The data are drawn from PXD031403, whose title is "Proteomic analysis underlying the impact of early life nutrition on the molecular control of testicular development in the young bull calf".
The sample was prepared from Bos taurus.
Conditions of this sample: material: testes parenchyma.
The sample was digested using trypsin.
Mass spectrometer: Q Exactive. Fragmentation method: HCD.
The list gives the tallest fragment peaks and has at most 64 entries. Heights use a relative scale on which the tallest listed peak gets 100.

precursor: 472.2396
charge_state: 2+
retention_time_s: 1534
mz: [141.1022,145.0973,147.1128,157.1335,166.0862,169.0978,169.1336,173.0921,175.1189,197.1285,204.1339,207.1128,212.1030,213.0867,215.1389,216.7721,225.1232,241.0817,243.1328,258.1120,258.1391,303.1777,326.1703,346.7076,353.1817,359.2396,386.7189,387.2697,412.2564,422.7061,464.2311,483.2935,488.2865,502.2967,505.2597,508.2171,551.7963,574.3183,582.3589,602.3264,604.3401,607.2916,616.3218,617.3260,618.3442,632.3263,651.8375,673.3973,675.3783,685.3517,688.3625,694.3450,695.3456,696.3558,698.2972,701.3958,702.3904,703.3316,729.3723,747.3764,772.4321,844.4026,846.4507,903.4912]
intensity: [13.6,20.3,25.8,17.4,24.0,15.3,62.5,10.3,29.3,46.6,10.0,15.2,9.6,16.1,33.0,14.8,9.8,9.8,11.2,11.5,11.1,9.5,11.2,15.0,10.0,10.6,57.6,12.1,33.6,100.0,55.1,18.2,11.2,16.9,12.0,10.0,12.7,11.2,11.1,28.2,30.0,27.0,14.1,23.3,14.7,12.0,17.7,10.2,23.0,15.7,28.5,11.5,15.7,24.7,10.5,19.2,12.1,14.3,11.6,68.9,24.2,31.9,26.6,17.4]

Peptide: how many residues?
Residues: 8.

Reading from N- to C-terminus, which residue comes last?
Lysine, symbol K.

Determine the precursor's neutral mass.
942.465 Da, i.e. (m/z − 1.00728) × 2.

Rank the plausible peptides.
VPDELQDK
Estimated probability: 95%
Other contenders: none in contention

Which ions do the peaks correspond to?
y(1) 147.1128 | a(2) 169.1336 | b(2) 197.1285 | y(7)²⁺ 422.7061 | y(5) 632.3263 | int PDELQD 698.2972 | y(7) 844.4026

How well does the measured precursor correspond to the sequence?
Calc. m/z 472.2402, error -1.2 ppm.

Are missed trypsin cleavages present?
No missed sites.

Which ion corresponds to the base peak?
The signal at m/z 422.7061 is annotated y(7)²⁺: the last 7 residues (PDELQDK), charge 2+.